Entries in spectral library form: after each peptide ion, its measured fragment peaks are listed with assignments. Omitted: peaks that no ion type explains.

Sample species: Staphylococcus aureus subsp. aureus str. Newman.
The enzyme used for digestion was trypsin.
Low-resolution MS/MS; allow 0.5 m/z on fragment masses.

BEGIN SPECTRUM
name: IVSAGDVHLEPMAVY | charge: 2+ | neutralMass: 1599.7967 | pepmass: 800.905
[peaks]
300.21[5%] <b3>
371.28[4%] <b4>
580.28[30%] <y5>
651.65[8%] <y12++>
660.87[67%] <b13++>
695.15[8%] <y13++>
710.38[100%] <b14++>
779.33[7%] <b8>
791.78[15%] <p-H2O++>
892.55[5%] <b9>
959.70[4%] <y8>
1021.62[56%] <b10>
1221.76[4%] <a12>
1230.65[6%] <y11>
1249.78[7%] <b12>
1301.81[3%] <y12>
1320.80[27%] <b13>
1388.83[8%] <y13>
END SPECTRUM
Certainty: 0.99

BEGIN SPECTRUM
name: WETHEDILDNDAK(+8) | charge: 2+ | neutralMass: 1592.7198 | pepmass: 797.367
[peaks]
417.28[5%] <b3>
455.27[26%] <y4>
526.42[4%] <a4>
554.35[8%] <b4>
570.33[28%] <y5>
571.31[6%] <y5 isotope>
589.44[26%] <y10++>
630.83[11%] <y11-H2O++>
639.88[100%] <y11++>
683.38[60%] <y6 or b5>
695.39[11%] <y12-H2O++>
704.42[8%] <y12++>
788.66[51%] <p-H2O++>
911.47[68%] <y8 or b7>
1022.63[9%] <y9-H2O>
1023.75[6%] <y9-H2O isotope>
1024.54[24%] <b8>
1025.35[5%] <b8 isotope>
1040.58[58%] <y9>
1041.60[7%] <y9 isotope>
1121.50[5%] <b9-H2O>
1139.59[35%] <b9>
1177.66[21%] <y10>
1253.67[5%] <b10>
1278.65[23%] <y11>
1350.63[7%] <b11-H2O>
1351.59[11%] <b11-NH3>
1368.70[27%] <b11>
1369.71[7%] <b11 isotope>
1439.69[17%] <b12>
END SPECTRUM
Certainty: 0.99

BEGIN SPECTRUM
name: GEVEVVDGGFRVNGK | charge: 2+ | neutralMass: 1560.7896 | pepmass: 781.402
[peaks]
397.32[7%] <b4-H2O>
415.17[13%] <b4>
418.05[8%] <y8++>
514.33[20%] <b5>
574.39[24%] <y11++>
638.91[16%] <y12++>
688.57[34%] <y13++>
728.43[33%] <b7>
772.11[57%] <p-H2O++>
834.51[100%] <y8>
835.57[21%] <y8 isotope>
949.56[59%] <y9>
1048.67[76%] <y10>
1130.64[7%] <y11-NH3>
1145.67[13%] <b11>
1147.73[22%] <y11>
1244.78[14%] <b12>
1276.86[8%] <y12>
1358.69[12%] <b13>
1415.80[9%] <b14>
END SPECTRUM
Certainty: 0.99